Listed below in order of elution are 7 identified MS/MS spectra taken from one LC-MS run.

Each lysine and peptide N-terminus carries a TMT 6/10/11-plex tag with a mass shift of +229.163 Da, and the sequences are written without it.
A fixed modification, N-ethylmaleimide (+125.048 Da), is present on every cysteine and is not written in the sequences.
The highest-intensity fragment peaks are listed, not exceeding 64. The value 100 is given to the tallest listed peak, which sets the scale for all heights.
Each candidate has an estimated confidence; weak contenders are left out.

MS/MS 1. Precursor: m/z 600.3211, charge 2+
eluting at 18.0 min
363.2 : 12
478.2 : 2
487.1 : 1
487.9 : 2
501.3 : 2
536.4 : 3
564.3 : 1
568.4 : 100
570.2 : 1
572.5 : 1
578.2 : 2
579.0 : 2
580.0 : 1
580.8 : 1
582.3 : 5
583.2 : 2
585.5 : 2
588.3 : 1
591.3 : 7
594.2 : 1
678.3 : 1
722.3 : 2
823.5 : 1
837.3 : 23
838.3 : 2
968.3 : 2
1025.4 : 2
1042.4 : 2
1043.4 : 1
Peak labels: 722.3 [y(6)+] | 678.3 [b(4)+] | 1025.4 [b(7)+ +PSY]
Call: M(+15.99)TLSPSYR
Confidence: 0.90
Theoretical neutral mass: 1198.6219 Da | Precursor error: +4.8 ppm | Share of listed intensity explained: 3% | From protein: Pseudouridylate synthase RPUSD4, mitochondrial (Rpusd4, Q9CWX4) | Taxon: Mus musculus

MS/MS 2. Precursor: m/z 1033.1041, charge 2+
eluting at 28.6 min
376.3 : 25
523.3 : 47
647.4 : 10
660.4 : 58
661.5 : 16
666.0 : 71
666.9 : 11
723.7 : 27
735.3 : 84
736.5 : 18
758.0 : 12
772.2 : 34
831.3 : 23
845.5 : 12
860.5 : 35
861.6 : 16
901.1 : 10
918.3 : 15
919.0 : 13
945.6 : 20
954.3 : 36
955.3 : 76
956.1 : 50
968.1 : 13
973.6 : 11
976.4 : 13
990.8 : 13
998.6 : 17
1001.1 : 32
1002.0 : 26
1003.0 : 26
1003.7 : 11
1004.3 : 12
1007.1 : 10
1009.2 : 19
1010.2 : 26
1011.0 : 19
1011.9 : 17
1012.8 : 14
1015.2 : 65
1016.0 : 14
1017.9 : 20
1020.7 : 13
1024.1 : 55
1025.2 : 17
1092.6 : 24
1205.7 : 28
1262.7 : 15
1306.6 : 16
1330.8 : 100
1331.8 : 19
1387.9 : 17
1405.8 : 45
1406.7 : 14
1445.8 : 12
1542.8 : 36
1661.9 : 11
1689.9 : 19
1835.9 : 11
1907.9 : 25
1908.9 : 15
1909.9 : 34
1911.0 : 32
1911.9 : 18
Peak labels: 523.3 [y(2)+ +FK] | 660.4 [y(3)+ +H] | 860.5 [y(5)+ +TV] | 973.6 [y(6)+ +I] | 1330.8 [y(7)+ +K] | 666.0 [y(7)++] | 1445.8 [y(8)+ +D] | 723.7 [y(8)++] | 1661.9 [y(10)+ +SE] | 735.3 [b(5)+] | 1092.6 [b(6)+ +K] | 1205.7 [b(7)+ +I] | 1306.6 [b(8)+ +T] | 1405.8 [b(9)+ +V] | 1542.8 [b(10)+ +H] | 772.2 [b(10)++] | 1689.9 [b(11)+ +F] | 845.5 [b(11)++] | 376.3 [y(1)+ or a(2)+] | 1024.1 [precursor-H2O++] | 661.5 [y(3)+ isotope] | 736.5 [b(5)+ isotope] | 861.6 [y(5)+ isotope] | 1331.8 [y(7)+ isotope] | 1406.7 [b(9)+ isotope]
Call: SSSEDKITVHFK
Confidence: 0.99
Theoretical neutral mass: 2064.1824 Da | Precursor error: +5.4 ppm | Share of listed intensity explained: 50% | From protein: Adrenodoxin, mitochondrial (Fdx1, P46656) | Taxon: Mus musculus

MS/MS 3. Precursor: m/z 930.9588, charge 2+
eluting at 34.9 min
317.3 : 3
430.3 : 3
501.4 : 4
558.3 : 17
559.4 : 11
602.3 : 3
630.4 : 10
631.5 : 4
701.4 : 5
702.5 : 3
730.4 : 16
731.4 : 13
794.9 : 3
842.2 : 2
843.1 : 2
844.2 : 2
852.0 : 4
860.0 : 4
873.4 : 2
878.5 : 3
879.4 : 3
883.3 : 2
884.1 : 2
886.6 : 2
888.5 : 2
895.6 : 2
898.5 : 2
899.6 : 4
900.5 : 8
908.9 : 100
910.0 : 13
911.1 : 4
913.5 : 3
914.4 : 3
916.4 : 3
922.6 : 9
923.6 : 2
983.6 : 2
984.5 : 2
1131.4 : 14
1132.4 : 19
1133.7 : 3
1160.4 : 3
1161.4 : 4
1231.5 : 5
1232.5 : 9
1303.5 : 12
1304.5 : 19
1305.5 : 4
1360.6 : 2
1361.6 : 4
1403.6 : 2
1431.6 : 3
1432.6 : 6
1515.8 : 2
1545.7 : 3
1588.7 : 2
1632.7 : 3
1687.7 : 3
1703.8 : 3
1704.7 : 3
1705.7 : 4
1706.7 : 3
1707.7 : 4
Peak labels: 558.3 [y(5)+] | 730.4 [y(7)+ +GD] | 1160.4 [y(10)+ +CSD] | 1231.5 [y(11)+ +A] | 1360.6 [y(12)+ +E] | 1431.6 [y(13)+ +A] | 317.3 [b(1)+ +S] | 430.3 [b(2)+ +L] | 501.4 [b(3)+ +A] | 630.4 [b(4)+ +E] | 701.4 [b(5)+ +A] | 1131.4 [b(8)+ +CSD] | 1303.5 [b(10)+ +GD] | 602.3 [a(4)+] | 631.5 [b(4)+ isotope] | 702.5 [b(5)+ isotope]
Call: SLAEACSDGDVNAVR
Confidence: 0.99
Theoretical neutral mass: 1859.8886 Da | Precursor error: +7.7 ppm | Share of listed intensity explained: 25%

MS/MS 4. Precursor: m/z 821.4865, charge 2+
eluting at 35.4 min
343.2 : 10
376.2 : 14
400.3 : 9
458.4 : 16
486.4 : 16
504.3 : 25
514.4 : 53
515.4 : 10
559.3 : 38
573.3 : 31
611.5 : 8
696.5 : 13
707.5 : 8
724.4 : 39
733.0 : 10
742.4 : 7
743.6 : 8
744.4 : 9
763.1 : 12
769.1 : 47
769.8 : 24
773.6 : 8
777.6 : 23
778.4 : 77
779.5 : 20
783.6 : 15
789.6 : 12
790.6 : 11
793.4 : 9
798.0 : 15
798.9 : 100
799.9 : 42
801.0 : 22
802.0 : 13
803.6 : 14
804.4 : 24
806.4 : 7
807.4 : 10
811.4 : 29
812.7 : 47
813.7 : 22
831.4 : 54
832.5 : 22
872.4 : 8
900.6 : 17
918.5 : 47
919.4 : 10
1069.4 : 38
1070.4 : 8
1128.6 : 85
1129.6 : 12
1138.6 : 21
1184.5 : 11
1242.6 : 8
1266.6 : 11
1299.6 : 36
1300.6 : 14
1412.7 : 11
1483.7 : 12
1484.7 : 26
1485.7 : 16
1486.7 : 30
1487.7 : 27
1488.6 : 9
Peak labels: 376.2 [y(1)+ +K] | 504.3 [y(2)+ +Q] | 831.4 [y(5)+ +PTE] | 918.5 [y(6)+ +S] | 1128.6 [y(8)+ +PL] | 1242.6 [y(9)+ +N] | 1299.6 [y(10)+ +G] | 343.2 [b(1)+ +L] | 400.3 [b(2)+ +G] | 514.4 [b(3)+ +N] | 611.5 [b(4)+ +P] | 724.4 [b(5)+ +L] | 811.4 [b(6)+ +S] | 1138.6 [b(9)+ +PTE] | 1266.6 [b(10)+ +Q] | 707.5 [b(5)-NH3+] | 793.4 [b(6)-H2O+] | 486.4 [a(3)+ or y(2)-H2O+] | 812.7 [precursor-H2O++] | 515.4 [b(3)+ isotope] | 832.5 [y(5)+ isotope] | 919.4 [y(6)+ isotope] | 1129.6 [y(8)+ isotope] | 1300.6 [y(10)+ isotope]
Call: LGNPLSPTEQK
Confidence: 0.99
Theoretical neutral mass: 1640.9503 Da | Precursor error: +4.9 ppm | Share of listed intensity explained: 41% | From protein: DnaJ homolog subfamily C member 28 (Dnajc28, Q8VCE1) | Taxon: Mus musculus

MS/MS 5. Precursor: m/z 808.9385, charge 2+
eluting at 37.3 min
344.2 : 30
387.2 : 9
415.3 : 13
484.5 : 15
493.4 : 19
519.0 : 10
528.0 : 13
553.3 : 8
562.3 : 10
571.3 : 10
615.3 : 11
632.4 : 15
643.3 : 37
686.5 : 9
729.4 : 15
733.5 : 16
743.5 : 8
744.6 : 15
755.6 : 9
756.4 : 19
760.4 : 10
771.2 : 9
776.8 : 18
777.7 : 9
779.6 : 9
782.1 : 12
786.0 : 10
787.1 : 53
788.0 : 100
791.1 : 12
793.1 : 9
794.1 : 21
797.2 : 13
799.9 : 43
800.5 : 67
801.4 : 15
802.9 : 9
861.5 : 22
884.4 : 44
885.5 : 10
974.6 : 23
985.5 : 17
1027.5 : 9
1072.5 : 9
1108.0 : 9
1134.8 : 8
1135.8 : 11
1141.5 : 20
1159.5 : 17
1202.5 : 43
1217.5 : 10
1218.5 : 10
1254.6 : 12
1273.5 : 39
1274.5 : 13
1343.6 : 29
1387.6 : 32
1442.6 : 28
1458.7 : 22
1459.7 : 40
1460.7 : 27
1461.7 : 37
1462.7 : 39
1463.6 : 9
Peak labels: 632.4 [y(6)+] | 733.5 [y(7)+ +T] | 861.5 [y(8)+ +Q] | 974.6 [y(9)+ +L] | 1202.5 [y(10)+ +C] | 1273.5 [y(11)+ +A] | 344.2 [b(1)+ +N] | 415.3 [b(2)+ +A] | 643.3 [b(3)+ +C] | 756.4 [b(4)+ +L] | 884.4 [b(5)+ +Q] | 985.5 [b(6)+ +T] | 1072.5 [b(7)+ +S] | 1159.5 [b(8)+ +S] | 1343.6 [b(10)+ +LA] | 1442.6 [b(11)+ +V] | 1141.5 [b(8)-H2O+] | 1254.6 [b(9)-H2O+] | 387.2 [a(2)+] | 615.3 [a(3)+] | 799.9 [precursor-H2O++] | 885.5 [b(5)+ isotope] | 1274.5 [y(11)+ isotope]
Call: NACLQTSSLAVR
Confidence: 0.99
Theoretical neutral mass: 1615.8555 Da | Precursor error: +4.3 ppm | Share of listed intensity explained: 40% | From protein: SCY1-like protein 2 (Scyl2, Q8CFE4) | Taxon: Mus musculus

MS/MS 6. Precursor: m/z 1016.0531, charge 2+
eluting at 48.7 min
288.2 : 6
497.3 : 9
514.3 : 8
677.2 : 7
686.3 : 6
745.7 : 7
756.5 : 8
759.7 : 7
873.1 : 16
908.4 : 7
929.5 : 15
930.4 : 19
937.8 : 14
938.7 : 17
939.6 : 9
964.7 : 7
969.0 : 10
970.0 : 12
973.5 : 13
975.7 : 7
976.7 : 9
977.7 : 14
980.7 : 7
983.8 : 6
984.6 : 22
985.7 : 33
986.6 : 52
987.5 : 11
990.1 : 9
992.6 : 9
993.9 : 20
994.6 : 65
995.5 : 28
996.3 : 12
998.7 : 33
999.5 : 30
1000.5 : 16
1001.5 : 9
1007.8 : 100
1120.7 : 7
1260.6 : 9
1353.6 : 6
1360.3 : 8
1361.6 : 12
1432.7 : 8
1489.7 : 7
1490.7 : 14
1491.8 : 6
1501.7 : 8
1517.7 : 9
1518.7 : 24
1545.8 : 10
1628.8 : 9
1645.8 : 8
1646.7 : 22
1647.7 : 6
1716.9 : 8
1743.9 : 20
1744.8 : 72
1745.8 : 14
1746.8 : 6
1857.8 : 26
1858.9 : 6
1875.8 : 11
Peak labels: 288.2 [y(2)+ +LR] | 514.3 [y(4)+ +PE] | 1645.8 [y(14)+] | 992.6 [b(7)+] | 1120.7 [b(8)+ +Q] | 1517.7 [b(11)+ +YSF] | 1743.9 [b(13)+ +PE] | 497.3 [y(4)-NH3+] | 1628.8 [y(14)-NH3+] | 975.7 [b(7)-NH3+] | 1353.6 [b(10)-NH3+] | 964.7 [a(7)+] | 1489.7 [a(11)+] | 1007.8 [precursor-NH3++]
Call: RTLATGYQYSFPELR
Confidence: 0.99
Theoretical neutral mass: 2030.0788 Da | Precursor error: +6.3 ppm | Share of listed intensity explained: 21% | From protein: Epimerase family protein SDR39U1 (Sdr39u1, Q5M8N4) | Taxon: Mus musculus

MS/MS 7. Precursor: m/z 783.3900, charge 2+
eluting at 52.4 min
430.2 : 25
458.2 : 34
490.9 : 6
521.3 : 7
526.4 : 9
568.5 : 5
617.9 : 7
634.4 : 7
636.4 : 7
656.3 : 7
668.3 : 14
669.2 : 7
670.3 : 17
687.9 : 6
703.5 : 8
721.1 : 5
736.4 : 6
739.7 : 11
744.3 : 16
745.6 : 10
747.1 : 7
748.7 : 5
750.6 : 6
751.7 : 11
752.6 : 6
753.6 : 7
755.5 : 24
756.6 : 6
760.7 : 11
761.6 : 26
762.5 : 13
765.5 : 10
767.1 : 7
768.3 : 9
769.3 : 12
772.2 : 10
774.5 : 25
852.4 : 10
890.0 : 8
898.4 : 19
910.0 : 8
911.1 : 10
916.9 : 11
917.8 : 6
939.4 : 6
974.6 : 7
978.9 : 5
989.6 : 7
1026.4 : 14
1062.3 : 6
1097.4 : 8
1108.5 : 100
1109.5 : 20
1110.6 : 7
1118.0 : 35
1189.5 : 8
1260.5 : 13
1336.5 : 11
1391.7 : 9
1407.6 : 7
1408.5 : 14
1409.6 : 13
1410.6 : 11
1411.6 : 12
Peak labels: 668.3 [y(5)+] | 1108.5 [y(9)+] | 458.2 [b(1)+ +C] | 656.3 [b(3)+ +PT] | 769.3 [b(4)+ +L] | 898.4 [b(5)+ +E] | 1026.4 [b(6)+ +Q] | 1189.5 [b(7)+ +Y] | 1260.5 [b(8)+ +A] | 1391.7 [b(9)+ +M] | 430.2 [a(1)+] | 774.5 [precursor-H2O++] | 669.2 [y(5)+ isotope] | 1109.5 [y(9)+ isotope]
Call: CPTLEQYAMR
Confidence: 0.99
Theoretical neutral mass: 1564.7581 Da | Precursor error: +4.7 ppm | Share of listed intensity explained: 39% | From protein: T-complex protein 1 subunit epsilon (Cct5, P80316) | Taxon: Mus musculus

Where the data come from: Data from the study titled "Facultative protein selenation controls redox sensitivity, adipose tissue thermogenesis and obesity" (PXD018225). organism=Mus musculus. Peptides were generated by digestion with trypsin. Instrument used: LTQ Orbitrap Velos. Fragmentation used: CID. Fragment m/z values are accurate only to about 0.5.